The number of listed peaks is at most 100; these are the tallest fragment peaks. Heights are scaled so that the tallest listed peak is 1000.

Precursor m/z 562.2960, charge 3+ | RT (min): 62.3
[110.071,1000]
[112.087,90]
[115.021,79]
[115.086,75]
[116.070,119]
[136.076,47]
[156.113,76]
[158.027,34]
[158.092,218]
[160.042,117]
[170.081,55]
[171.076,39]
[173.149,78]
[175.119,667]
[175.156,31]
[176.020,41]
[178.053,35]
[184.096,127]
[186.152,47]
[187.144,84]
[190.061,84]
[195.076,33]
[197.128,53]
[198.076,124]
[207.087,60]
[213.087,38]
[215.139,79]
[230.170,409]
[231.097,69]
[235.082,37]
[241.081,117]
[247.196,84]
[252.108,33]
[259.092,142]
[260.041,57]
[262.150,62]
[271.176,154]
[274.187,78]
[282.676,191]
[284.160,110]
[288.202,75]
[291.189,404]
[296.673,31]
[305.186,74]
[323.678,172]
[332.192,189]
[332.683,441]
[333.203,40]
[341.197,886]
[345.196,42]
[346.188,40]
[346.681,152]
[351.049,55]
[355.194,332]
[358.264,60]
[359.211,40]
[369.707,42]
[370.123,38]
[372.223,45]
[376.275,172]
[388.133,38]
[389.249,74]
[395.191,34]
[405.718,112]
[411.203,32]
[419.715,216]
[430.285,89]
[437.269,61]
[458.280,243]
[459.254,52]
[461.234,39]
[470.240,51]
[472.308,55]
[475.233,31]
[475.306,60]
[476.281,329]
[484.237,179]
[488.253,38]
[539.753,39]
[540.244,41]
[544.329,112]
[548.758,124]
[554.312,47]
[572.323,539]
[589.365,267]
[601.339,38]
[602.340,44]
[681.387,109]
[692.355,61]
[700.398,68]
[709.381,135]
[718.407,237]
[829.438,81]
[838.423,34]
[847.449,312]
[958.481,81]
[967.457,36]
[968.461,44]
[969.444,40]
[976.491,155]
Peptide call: (tmt)-K(succ)NHEEEISTLR
Posterior probability: 0.90
Modified residues: a TMT 6/10/11-plex tag on the N-terminus and succinylation on K1
Chemical formula: C68[13C]4H118N19[15N]O26
Calculated monoisotopic mass: 1683.8631 Da
Error: +1.8 ppm
Share of listed intensity explained: 59%
Backbone bonds with an ion: 10 of 10
Source protein: Keratin, type I cytoskeletal 19 (KRT19, P08727)
Protein positions: 216-226
Observed mass: 1683.866 Da
Ions assigned: y1 at 175.119, y2 at 288.202, y3 at 389.249, y4 at 476.281, y5 at 589.365, y6 at 718.407, y7 at 847.449, y8 at 976.491, b1 at 458.280, b2 at 572.323, b3 at 709.381, b3²⁺ at 355.194, b4 at 838.423, b4²⁺ at 419.715, b5 at 967.457, b5²⁺ at 484.237, b6²⁺ at 548.758, y1-NH3 at 158.092, y2-NH3 at 271.176, y3-NH3 at 372.223, y4-NH3 at 459.254, y6-H2O at 700.398, y7-H2O at 829.438, y8-H2O at 958.481, b2-H2O at 554.312, b3-NH3 at 692.355, b3-H2O²⁺ at 346.188, b3-NH3²⁺ at 346.681, b4-NH3²⁺ at 411.203, b5-H2O²⁺ at 475.233, b6-H2O²⁺ at 539.753, b6-NH3²⁺ at 540.244, a1 at 430.285, a2 at 544.329, a3 at 681.387, int TL-CO at 187.144, int TL-H2O at 197.128, int TL at 215.139, int EE-CO at 231.097, int EE-H2O at 241.081, int NH at 252.108, int EE at 259.092, int EEE-H2O at 370.123, int EEE at 388.133, imm. H at 110.071, imm. R-NH3 at 112.087, cleaved tag at 230.170

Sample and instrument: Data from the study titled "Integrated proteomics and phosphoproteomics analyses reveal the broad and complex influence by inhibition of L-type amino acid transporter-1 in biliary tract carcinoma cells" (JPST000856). Origin (species): Homo sapiens. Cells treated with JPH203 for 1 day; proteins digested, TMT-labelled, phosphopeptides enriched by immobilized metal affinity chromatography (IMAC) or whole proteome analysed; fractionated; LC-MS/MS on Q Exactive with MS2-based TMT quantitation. Sample conditions: strain: HuCCT1; material: biliary tract cancer cells; extract: whole proteome. Digested with trypsin. The measurements were made on Q Exactive.